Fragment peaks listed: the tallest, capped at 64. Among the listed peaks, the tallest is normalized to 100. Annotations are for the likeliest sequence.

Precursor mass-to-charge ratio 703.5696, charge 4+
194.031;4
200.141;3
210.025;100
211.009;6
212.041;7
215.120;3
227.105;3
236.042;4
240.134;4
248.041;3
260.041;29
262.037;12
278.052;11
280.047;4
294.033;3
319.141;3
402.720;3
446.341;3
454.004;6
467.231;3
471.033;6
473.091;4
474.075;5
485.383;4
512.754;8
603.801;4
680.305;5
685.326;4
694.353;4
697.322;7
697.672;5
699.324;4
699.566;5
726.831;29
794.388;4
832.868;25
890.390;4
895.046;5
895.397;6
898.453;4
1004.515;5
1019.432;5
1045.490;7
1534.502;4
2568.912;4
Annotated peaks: y8++ (512.754), y12++ (726.831), y14++ +PD (832.868), y18++ (1045.490), y18+++ (697.322), y23+++ (895.046), b8 (890.390), b9 +E (1019.432), b12++ +KPD (680.305), b2-NH3 (227.105), p-NH3++++ (699.324)
Candidate: KDGEYEPAEKPDPDTDYMRAQEAR
Conf.: 90%
Not ruled out: none
Mods: none | Monoisotopic mass: 2810.2454 Da | Mass error: +1.4 ppm | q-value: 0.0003 | Observed mass: 2810.249 Da | Stretches of unproven order: D2-E6, P7-A8, P11-D12, P13-D16, Y17-R24

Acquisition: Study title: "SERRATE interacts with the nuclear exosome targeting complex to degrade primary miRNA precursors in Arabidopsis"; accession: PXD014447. Sample source (organism): Arabidopsis thaliana. Digestion was done with trypsin. Analysis was carried out on Q Exactive.